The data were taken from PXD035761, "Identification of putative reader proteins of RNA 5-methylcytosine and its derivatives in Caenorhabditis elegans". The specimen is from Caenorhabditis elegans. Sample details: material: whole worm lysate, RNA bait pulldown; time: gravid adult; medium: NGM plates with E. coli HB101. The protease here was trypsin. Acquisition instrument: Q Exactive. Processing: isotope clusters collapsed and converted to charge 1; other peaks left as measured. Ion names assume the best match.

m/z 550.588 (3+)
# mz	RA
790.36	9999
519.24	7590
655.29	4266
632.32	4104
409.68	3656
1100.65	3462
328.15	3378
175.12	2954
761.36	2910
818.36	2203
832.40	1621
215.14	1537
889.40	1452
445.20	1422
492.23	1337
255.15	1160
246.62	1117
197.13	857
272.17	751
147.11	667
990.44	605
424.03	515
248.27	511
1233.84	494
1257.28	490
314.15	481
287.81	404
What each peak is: 175.12: y1 +R, 272.17: y2 +P, 519.24: y4 +SC[Carbamidomethyl], 632.32: y5 +I, 761.36: y6 +E, 832.40: y7 +A, 492.23: b4, 246.62: b4^2, 655.29: b5 +Y, 328.15: b5^2, 818.36: b6 +Y, 409.68: b6^2, 889.40: b7 +A, 445.20: b7^2, 255.15: y2-17, 790.36: a6
Proposed peptide: [Delta:H(2)C(2)]-HRGDYYAEISC[Carbamidomethyl]PR, 90%
Modifications: an acetaldehyde adduct on the N-terminus and carbamidomethylation on C11
Theoretical neutral mass: 1648.7416 Da
Matched intensity: 83%
Backbone bonds with an ion: 8 of 12
Protein: Conserved secreted protein (stha-3, Q9XWS6)
Residues: 77-89
Organism: Caenorhabditis elegans
Order not shown by the fragments: H1-D4, S10-C11